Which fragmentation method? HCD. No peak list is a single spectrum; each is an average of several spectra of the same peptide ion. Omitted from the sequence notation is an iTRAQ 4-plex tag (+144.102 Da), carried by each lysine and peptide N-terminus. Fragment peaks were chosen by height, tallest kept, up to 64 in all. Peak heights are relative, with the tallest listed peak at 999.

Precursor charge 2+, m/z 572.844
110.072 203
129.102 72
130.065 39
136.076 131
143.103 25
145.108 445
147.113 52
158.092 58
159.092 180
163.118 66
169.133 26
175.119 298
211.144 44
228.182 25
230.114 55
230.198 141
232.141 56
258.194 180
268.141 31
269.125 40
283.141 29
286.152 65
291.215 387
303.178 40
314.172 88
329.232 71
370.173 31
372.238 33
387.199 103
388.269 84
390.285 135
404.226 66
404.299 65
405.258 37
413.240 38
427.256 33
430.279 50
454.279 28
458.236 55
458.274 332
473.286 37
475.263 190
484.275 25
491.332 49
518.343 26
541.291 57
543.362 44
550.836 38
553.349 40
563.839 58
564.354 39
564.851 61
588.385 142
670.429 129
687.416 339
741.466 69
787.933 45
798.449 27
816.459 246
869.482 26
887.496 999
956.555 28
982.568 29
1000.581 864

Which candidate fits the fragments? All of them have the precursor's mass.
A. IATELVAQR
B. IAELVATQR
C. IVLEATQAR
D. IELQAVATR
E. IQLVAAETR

B = IAELVATQR.

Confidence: firm
Annotated peaks:
y8 887.496
intact tag 145.108
y6 687.416
b3 458.274
y1 175.119
y7 816.459
y4 475.263
b1 258.194
a1 230.198
b5 670.429
y3-NH3 387.199
internal AEL 314.172
b2 329.232
b6 741.466
y3 404.226
y2-NH3 286.152
y1-NH3 158.092
p-H2O++ 563.839
internal TQ 230.114
y4-NH3 458.236
a3 430.279
y2 303.178
b4-H2O 553.349
internal AELV 413.240
y7-H2O 798.449
y8-H2O 869.482